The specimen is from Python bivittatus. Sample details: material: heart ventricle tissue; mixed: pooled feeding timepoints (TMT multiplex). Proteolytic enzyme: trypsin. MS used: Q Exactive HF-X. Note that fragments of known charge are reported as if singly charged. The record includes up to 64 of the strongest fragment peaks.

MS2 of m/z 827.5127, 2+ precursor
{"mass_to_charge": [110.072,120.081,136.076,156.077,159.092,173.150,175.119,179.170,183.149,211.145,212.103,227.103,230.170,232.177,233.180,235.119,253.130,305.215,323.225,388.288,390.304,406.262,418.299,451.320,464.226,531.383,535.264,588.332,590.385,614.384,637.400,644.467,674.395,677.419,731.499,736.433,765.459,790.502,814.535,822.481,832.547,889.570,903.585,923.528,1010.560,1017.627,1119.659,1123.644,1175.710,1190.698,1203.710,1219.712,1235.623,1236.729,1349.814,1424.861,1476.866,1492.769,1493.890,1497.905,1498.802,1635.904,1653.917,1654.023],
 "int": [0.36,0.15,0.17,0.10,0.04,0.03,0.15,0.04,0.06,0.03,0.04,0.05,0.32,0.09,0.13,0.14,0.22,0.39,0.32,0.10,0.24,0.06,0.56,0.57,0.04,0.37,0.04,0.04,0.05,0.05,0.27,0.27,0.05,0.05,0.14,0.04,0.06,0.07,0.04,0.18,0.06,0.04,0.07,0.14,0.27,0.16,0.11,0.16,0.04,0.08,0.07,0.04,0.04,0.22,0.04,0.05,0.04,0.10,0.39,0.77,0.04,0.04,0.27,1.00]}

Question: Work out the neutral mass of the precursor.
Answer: 1653.011 Da; that is (m/z − 1.00728) times 2.

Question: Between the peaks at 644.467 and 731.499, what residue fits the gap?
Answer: The separation is 87.032, consistent with serine (S) at residue mass 87.032.

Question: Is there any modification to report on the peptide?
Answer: Yes, as follows: a TMTpro tag on the N-terminus and a TMTpro tag on K9.

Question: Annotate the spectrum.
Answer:
y1 +K(+304.21): 451.320
y2 +W: 637.400
y3 +Q: 765.459
y4 +G: 822.481
y5 +T: 923.528
y6 +S: 1010.560
y7 +L: 1123.644
y8 +L: 1236.729
b1 +(+304.21)-I: 418.299
b2 +L: 531.383
b3 +L: 644.467
b4 +S: 731.499
b5 +T: 832.547
b6 +G: 889.570
b7 +Q: 1017.627
b8 +W: 1203.710
y8-NH3: 1219.712
b5-H2O: 814.535
a1: 390.304
a8: 1175.710
precursor: 1654.023
imm. W: 159.092
intact tag: 305.215

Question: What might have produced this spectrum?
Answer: {"(+304.21)-ILLSTGQWK(+304.21)": "99%"}

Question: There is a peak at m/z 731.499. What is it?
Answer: At m/z 731.499 the ion is b4, which denotes the first 4 residues (ILLS), charge 1+.

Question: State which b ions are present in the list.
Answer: b1, b2, b3, b4, b5, b6, b7 and b8.